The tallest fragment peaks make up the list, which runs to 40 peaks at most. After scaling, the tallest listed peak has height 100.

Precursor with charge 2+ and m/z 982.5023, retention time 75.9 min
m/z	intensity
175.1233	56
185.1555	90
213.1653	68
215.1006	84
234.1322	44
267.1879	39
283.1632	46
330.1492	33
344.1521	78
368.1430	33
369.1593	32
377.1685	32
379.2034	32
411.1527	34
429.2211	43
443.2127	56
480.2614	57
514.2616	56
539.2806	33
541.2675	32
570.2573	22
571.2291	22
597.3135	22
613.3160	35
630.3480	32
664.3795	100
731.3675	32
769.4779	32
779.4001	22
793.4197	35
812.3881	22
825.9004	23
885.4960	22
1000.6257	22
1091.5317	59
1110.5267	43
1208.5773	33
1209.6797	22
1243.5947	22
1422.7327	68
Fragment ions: {"b4": 443.2127, "y4": 480.2614, "y6": 664.3795, "y7": 779.4001, "y10-H2O": 1091.5317, "y11": 1208.5773, "y13": 1422.7327}
Peptide: VLDDVLTVSNEDAIAFSR 90%
Modified residues: none | Chemical formula: C85H138N22O31 | Backbone bonds with an ion: 6 of 17 | Protein: Cysteine synthase (Cgl2562, Q8NML1) | Residues: 234-251 | Protein's organism: Corynebacterium glutamicum | Precursor neutral mass: 1962.990 Da | Order not fixed by the main ion series: V1-D4, L6-T7, V8-E11, A13-I14, A15-R18

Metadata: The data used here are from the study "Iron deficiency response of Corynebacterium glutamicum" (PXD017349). Organism of origin: Corynebacterium glutamicum ATCC 13032. Proteolysis was carried out with trypsin. Analysis was carried out on TripleTOF 6600.